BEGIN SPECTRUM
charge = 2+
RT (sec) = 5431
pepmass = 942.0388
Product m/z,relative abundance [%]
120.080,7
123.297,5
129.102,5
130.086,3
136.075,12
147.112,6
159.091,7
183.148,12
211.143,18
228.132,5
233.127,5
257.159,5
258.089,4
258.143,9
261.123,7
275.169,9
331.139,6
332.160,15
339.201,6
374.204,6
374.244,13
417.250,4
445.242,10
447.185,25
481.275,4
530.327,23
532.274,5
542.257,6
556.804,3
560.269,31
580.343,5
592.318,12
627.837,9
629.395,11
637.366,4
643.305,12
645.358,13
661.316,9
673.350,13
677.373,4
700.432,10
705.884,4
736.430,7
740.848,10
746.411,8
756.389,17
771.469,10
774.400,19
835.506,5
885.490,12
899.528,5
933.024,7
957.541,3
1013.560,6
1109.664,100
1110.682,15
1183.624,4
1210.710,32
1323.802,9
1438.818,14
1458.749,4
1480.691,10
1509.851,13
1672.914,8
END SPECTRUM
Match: LPYADLTPLQAAVGVVQK [0.99]
Formula: C87H143N21O25 | Monoisotopic mass: 1882.0564 Da | Error: +3.5 ppm | Bond coverage: 14 of 17 | Protein: non-specific serine/threonine protein kinase (AXG93_163s1400, A0A176VD59) | Species: Marchantia polymorpha | Observed mass: 1882.063 Da | Residues the ladder does not order: P8-L9, G14-V16
Matched peaks: {"129.10": "y1-H2O", "130.09": "y1-NH3", "136.08": "Y immonium", "147.11": "y1", "183.15": "a2", "211.14": "b2", "228.13": "internal-VQ", "233.13": "internal-PY-CO", "257.16": "y2-H2O", "258.14": "y2-NH3", "261.12": "internal-PY", "275.17": "y2", "332.16": "internal-PYA", "339.20": "internal-PLQ", "374.20": "b3", "417.25": "a4", "445.24": "b4", "447.19": "internal-PYAD", "481.28": "internal-PLQAA", "530.33": "y5", "532.27": "a5", "542.26": "b5-H2O", "560.27": "b5", "580.34": "internal-PLQAAV", "629.40": "y6", "645.36": "a6", "661.32": "internal-PYADLT", "673.35": "b6", "700.43": "y7", "756.39": "b7-H2O", "771.47": "y8", "774.40": "b7", "885.49": "y17++", "899.53": "y9", "933.02": "precursor-H2O++", "1109.66": "y11", "1183.62": "b11", "1210.71": "y12", "1323.80": "y13", "1438.82": "y14", "1672.91": "y16"}

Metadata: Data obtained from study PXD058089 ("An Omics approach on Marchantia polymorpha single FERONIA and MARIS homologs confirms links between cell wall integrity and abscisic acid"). Sample species: Marchantia polymorpha. Recorded for this sample: run type: fraction series; material: thallus with rhizoids; pooled conditions: Tak-1, Tak-2, Mpfer-1, Mpmri-1; extract: strong cation exchange fractionation; fraction: SCX fraction 7. Enzyme used for proteolysis: trypsin. Measured on Q Exactive Plus (HCD).